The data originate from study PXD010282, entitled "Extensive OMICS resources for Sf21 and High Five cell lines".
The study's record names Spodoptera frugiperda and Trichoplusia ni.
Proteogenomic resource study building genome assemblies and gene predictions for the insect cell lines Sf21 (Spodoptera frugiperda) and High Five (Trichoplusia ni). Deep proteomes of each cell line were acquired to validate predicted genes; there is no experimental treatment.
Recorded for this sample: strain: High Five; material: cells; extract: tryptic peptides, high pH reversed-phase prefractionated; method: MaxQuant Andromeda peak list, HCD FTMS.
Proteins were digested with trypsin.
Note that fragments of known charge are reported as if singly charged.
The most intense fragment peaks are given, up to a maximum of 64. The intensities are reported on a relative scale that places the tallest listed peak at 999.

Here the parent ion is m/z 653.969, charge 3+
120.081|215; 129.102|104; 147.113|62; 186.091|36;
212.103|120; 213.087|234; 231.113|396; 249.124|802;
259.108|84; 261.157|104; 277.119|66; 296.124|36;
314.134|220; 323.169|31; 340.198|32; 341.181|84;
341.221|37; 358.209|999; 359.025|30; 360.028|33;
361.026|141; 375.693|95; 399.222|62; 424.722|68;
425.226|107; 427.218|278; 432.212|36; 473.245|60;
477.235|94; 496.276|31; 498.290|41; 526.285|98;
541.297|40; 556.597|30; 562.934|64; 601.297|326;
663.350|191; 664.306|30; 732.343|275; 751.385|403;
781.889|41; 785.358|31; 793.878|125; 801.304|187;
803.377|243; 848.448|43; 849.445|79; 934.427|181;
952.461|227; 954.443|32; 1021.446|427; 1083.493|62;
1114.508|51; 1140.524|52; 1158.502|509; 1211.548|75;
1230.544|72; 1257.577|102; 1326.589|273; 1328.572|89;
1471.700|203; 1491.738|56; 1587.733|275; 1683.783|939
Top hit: EFPDTLVHSMAMGADPNK
Match confidence: 99%
Share of listed intensity explained: 67% | Backbone bonds with an ion: 13 of 17 | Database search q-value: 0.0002 | Protein: oligopeptidase A (LOC113498031, A0A7E5VZF6) | Protein positions: 227-244 | Taxon: Trichoplusia ni | Neutral mass: 1958.885 Da | Order not shown by the fragments: E1-F2, T5-L6, G13-D15
Peak annotations: Imm-F at 120.08 | y1-H2O at 129.10 | y1 at 147.11 | internal PN at 212.10 | internal PD at 213.09 | a2 at 249.12 | b2-H2O at 259.11 | y2 at 261.16 | b2 at 277.12 | internal PDT-H2O at 296.12 | internal PDT at 314.13 | y3-H2O at 340.20 | y3-NH3 at 341.18 | y3 at 358.21 | internal PDTL at 427.22 | internal PDTLV at 526.29 | y6 at 601.30 | internal PDTLVH at 663.35 | y7 at 732.34 | y8-H2O at 785.36 | y15^2+ at 793.88 | y8 at 803.38 | y9 at 934.43 | y10 at 1021.45 | y11 at 1158.50 | y12 at 1257.58 | y14 at 1471.70 | y16 at 1683.78